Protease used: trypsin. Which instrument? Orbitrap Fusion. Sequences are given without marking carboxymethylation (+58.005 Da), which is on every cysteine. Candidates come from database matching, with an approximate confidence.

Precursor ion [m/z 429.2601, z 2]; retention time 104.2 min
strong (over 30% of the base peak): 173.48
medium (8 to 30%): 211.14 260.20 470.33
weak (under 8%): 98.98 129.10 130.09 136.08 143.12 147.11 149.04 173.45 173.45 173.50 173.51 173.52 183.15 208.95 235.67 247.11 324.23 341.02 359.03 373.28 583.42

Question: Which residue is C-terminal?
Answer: Residue: lysine (K).

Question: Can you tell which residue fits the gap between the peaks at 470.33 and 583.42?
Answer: Between the peaks lies a gap of 113.09, matching leucine or isoleucine (L/I), for which the residue mass is 113.08.

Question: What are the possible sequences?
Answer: (pyro)-QYLPLIK - near certain, 99%

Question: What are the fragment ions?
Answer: 147.11 y1, 260.20 y2, 373.28 y3, 470.33 y4, 235.67 y4²⁺, 583.42 y5, 129.10 y1-H2O, 130.09 y1-NH3, 247.11 a2, 324.23 int(LPL), 136.08 immonium Y